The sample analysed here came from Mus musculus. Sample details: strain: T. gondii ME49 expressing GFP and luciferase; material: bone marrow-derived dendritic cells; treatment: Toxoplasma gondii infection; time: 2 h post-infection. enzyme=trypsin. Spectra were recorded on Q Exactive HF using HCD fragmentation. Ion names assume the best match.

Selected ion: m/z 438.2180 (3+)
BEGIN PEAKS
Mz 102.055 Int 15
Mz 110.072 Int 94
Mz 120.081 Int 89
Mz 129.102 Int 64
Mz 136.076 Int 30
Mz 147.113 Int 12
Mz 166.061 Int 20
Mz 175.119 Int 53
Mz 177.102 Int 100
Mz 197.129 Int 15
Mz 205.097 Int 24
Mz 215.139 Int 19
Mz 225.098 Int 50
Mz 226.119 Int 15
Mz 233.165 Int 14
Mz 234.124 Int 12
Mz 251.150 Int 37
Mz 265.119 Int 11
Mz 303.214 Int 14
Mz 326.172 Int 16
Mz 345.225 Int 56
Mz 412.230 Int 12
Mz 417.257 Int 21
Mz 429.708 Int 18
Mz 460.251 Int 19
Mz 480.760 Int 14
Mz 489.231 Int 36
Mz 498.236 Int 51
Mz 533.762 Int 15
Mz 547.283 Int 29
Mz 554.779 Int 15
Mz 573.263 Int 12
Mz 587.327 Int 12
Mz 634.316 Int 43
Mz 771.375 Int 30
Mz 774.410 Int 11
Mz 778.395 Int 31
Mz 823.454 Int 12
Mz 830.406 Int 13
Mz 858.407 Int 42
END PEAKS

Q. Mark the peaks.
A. 175.119 y1 +R, 345.225 y3 +GL, 460.251 y4 +D, 547.283 y5 +S, 634.316 y6 +S, 771.375 y7 +H, 858.407 y8 +S, 429.708 y8(2+), 498.236 y9(2+) +H, 554.779 y10(2+) +I, 205.097 b2 +GF, 489.231 y9-H2O(2+), 177.102 a2, 225.098 HS internal, 251.150 IH internal, 110.072 H immonium, 120.081 F immonium

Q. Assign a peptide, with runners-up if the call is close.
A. GFIHSHSSDGLR, 99%